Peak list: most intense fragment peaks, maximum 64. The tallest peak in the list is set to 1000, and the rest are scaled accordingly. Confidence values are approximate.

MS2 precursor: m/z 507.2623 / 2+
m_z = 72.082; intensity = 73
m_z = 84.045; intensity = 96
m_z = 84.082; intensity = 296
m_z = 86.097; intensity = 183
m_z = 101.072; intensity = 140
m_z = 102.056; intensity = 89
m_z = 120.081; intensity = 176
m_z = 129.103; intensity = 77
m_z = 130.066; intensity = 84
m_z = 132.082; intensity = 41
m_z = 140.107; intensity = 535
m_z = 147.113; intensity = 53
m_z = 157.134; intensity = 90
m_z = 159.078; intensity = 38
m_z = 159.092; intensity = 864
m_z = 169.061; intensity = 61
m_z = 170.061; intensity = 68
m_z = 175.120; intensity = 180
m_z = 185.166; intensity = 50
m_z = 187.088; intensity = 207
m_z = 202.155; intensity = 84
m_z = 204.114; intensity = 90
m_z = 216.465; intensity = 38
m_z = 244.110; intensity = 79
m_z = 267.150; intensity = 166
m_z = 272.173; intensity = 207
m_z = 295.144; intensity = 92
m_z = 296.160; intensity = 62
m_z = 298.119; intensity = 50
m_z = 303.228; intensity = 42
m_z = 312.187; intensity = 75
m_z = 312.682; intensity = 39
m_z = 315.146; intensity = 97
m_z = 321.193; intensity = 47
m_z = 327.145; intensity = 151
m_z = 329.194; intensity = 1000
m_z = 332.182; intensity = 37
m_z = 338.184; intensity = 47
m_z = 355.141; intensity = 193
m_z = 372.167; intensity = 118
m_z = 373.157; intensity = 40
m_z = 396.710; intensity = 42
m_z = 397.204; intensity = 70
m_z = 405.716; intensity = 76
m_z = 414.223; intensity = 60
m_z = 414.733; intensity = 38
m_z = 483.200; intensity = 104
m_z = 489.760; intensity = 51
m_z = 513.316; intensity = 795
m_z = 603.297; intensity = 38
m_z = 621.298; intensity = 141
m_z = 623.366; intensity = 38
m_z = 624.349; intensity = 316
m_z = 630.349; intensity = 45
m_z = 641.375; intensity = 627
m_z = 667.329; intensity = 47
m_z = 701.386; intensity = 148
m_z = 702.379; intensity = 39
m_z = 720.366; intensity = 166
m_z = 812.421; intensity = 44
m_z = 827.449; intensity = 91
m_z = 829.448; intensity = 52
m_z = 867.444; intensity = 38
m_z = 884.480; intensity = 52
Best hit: EGWQK(+56.03)GPR
Posterior probability: 90%
Molecular formula: C45H68N14O13
Error: +1.0 ppm
Matched intensity: 59%
Bond coverage: 7 of 7
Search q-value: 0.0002
From protein: DAZ-associated protein 1 (DAZAP1, Q96EP5)
Residues: 99-106
Observed mass: 1012.510 Da
Residues the ladder does not order: none
Matched peaks: 175.120 y1, 272.173 y2, 329.194 y3, 513.316 y4, 641.375 y5, 321.193 y5++, 827.449 y6, 414.223 y6++, 884.480 y7, 373.157 b3, 624.349 y5-NH3, 312.682 y5-NH3++, 405.716 y6-NH3++, 867.444 y7-NH3, 169.061 b2-H2O, 355.141 b3-H2O, 483.200 b4-H2O, 667.329 b5-H2O, 102.056 a1, 159.078 a2, 244.110 internal GW, 315.146 internal WQ, 372.167 internal GWQ, 84.045 imm. E-H2O, 101.072 imm. Q, 159.092 imm. W

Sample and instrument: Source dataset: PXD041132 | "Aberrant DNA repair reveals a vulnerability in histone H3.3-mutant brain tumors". The sample was taken from Homo sapiens. The sample: strain: U2OS; material: cells (histone gel bands from total extract). Proteolysis was carried out with trypsin. Instrument: Q Exactive HF; fragmentation: HCD.